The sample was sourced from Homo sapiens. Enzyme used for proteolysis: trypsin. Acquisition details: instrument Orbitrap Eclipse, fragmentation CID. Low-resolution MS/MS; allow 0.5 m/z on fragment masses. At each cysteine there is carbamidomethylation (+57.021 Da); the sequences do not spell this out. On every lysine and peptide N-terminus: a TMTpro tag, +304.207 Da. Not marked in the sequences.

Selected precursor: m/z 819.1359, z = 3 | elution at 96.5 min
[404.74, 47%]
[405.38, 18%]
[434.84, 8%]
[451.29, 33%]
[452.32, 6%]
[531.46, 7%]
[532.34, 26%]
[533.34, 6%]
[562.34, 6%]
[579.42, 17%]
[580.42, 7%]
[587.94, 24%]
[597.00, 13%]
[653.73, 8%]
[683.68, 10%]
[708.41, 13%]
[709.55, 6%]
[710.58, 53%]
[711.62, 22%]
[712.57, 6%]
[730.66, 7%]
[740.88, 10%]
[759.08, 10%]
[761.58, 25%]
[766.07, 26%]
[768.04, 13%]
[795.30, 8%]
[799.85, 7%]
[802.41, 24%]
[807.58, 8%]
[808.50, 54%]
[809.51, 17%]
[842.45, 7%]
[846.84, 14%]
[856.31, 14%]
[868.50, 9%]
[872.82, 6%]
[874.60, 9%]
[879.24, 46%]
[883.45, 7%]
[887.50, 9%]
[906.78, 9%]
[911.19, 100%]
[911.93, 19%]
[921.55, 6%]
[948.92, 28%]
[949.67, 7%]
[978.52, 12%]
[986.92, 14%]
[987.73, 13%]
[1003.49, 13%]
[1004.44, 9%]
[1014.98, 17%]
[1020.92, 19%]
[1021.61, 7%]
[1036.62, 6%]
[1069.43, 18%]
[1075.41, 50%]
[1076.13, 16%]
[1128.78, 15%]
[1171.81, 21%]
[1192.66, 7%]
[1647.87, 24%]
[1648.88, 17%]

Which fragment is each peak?
y1 +K at 451.29, y4 +PPY at 808.50, y4^2+ at 404.74, y6 +DL at 1036.62, b3 +GAV at 532.34, b6 +PWY at 978.52, b8 +TI at 1192.66, b8^2+ at 597.00, b9^2+ +N at 653.73, b10^2+ +L at 710.58, b11^2+ +D at 768.04, b12 +L at 1647.87, y10-H2O^2+ at 730.66, b8-H2O^2+ at 587.94, b11-H2O^2+ at 759.08, y1 M+1 at 452.32, b3 M+1 at 533.34, y4 M+1 at 809.51, b12 M+1 at 1648.88

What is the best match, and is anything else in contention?
GAVPWYTINLDLPPYK (0.99)

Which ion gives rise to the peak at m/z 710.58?
m/z 710.58: b10^2+, the first 10 residues (GAVPWYTINL), charge 2+.